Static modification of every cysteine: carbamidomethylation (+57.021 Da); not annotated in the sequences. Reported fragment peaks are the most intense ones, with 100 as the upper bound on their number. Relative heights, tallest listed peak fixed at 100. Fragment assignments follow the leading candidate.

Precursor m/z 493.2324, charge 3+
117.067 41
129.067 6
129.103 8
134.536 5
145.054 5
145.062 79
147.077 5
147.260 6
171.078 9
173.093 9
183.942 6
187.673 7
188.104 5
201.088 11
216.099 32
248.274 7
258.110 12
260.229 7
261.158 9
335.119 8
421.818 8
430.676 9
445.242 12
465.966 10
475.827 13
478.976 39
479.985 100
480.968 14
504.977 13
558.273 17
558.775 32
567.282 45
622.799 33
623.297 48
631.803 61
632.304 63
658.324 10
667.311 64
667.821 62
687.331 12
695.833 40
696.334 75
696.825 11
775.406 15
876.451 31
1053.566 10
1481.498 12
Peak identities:
y2 +NK 261.158
y4 +SP 445.242
y7 +SKD 775.406
y8 +T 876.451
y10^2 +EQ 567.282
y11^2 +E 631.803
y13^2 +GA 695.833
b2 +SG 145.062
b3 +A 216.099
y1-18 129.103
y10-18^2 558.273
y11-18^2 622.799
y11-17^2 623.297
y12-18^2 658.324
a2 117.067
a3 188.104
internal GA 129.067
internal AE-28 173.093
internal AE 201.088
internal EQ 258.110
y11^2 iso1 632.304
Candidate peptides:
* SGAEEQTSKDSPNK: 99%
Modifications: none
Chemical formula: C58H96N18O27
Monoisotopic mass: 1476.6692 Da
Mass error: +4.1 ppm
Cleavages seen: 8 of 13
Source protein: Trans-Golgi network integral membrane protein 2 (TGOLN2, O43493)
Species: Homo sapiens
Neutral mass: 1476.675 Da
Order taken from the database: E5-Q6, S8-D10, S11-P12, N13-K14

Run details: Sample origin: Homo sapiens. The peptides come from proteins digested with trypsin. Fragmentation: HCD.